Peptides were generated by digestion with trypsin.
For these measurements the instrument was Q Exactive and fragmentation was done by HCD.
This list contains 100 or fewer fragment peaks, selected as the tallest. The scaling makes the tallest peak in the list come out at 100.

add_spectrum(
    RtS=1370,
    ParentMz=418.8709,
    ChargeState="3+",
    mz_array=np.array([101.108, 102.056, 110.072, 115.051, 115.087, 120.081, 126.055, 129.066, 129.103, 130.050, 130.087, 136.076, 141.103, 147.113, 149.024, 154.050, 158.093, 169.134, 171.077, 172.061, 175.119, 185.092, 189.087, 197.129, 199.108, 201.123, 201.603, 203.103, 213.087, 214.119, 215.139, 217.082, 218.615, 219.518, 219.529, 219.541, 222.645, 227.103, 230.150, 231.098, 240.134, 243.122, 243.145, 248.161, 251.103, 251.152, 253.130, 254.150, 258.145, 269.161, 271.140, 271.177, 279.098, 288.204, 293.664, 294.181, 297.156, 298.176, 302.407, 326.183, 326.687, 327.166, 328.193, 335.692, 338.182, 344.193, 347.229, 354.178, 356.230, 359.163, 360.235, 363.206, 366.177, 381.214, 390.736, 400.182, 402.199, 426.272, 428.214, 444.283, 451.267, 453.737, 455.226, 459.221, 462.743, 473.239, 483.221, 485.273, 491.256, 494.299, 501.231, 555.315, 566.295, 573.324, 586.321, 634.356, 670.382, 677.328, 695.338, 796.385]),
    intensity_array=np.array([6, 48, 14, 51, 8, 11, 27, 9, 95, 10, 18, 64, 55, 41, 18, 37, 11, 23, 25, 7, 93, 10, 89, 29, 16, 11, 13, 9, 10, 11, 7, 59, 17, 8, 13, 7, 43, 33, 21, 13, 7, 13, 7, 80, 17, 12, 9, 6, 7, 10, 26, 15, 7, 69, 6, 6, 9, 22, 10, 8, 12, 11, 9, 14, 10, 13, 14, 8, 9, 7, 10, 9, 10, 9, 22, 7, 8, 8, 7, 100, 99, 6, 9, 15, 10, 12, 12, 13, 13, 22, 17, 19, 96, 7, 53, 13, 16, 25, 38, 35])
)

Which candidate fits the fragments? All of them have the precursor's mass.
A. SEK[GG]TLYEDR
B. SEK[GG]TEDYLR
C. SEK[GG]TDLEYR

Best fit: B
Matches among the b and y ions: 5 for A, 8 for B and 6 for C.

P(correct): 0.99
Labelled peaks: immonium E (102.056), immonium Y (136.076), y1-NH3 (158.093), y1 (175.119), a2 (189.087), b2 (217.082), y2-NH3 (271.177), y2 (288.204), y3 (451.267), EK[GG]T-H2O internal (455.226), b3 (459.221), EK[GG]T internal (473.239), y4 (566.295), y5-H2O (677.328), y5 (695.338), y6 (796.385)